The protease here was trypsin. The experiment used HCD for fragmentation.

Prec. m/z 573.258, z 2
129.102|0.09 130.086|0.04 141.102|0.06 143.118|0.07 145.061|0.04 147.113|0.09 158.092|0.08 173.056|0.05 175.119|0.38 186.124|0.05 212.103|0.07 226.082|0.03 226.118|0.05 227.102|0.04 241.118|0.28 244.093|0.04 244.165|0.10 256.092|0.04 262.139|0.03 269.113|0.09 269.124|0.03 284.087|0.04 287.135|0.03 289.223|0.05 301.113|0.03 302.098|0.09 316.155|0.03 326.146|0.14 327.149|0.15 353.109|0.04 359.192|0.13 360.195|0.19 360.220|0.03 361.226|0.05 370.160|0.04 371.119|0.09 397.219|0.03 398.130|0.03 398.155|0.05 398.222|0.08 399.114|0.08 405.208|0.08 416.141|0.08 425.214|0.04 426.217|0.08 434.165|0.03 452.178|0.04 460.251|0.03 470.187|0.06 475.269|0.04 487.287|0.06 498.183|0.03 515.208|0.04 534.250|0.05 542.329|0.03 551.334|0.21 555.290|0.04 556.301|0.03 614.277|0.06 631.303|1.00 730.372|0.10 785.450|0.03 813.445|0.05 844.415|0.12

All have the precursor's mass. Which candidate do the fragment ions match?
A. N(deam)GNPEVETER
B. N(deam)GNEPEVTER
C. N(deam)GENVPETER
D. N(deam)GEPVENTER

C, peptide N(deam)GENVPETER. Count the b and y ions that match: 4 for A, 5 for B, 11 for C and 5 for D.

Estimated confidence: firm
Annotation:
- a2, 145.061
- y1-NH3, 158.092
- b2, 173.056
- y1, 175.119
- int(EN-H2O), 226.082
- int(PE), 227.102
- int(EN), 244.093
- b3-H2O, 284.087
- y2-NH3, 287.135
- int(GEN), 301.113
- b3, 302.098
- y5^2+, 316.155
- b4-H2O, 398.130
- b4-NH3, 399.114
- y3, 405.208
- b4, 416.141
- b5-NH3, 498.183
- b5, 515.208
- y4, 534.250
- y5-NH3, 614.277
- y5, 631.303
- y6, 730.372
- y7, 844.415